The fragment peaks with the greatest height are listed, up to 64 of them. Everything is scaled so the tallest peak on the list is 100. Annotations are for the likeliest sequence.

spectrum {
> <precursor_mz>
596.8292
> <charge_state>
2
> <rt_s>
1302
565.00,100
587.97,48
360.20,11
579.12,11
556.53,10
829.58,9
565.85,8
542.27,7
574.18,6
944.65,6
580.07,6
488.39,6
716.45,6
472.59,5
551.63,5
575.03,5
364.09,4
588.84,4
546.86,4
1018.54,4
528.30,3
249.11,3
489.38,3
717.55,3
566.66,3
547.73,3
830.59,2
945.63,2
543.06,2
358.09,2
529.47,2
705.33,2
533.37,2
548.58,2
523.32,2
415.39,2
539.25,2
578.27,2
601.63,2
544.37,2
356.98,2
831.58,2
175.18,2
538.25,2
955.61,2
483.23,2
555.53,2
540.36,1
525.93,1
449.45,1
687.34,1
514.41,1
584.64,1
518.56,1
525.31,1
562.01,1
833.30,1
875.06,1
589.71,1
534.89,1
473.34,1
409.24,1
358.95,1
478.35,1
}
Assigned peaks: 587.97 is prec-H2O^2, 360.20 is y3, 829.58 is y7, 574.18 is b5-H2O, 944.65 is y8, 488.39 is y4, 716.45 is y6, 364.09 is b3, 1018.54 is b9, 249.11 is b2, 717.55 is y6 isotope, 830.59 is y7 isotope, 945.63 is y8 isotope, 705.33 is b6, 523.32 is y9^2, 415.39 is y7^2
Top hit: M(+15.99)TDLDLKGKR
Conf.: almost certain, 99%
Modifications: oxidation on M1 | Molecular formula: C49H89N15O17S | Calculated mass: 1191.6282 Da | Error: +13.1 ppm | Precursor neutral mass: 1191.644 Da

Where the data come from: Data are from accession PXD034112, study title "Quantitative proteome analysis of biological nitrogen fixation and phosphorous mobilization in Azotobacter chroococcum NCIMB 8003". Sample details: organism: Azotobacter chroococcum; strain: NCIMB 8003; material: cells. Proteolysis was carried out with trypsin. Data were collected with CID fragmentation on Orbitrap Fusion. Fragments were measured at unit resolution, so match them within 0.5 m/z.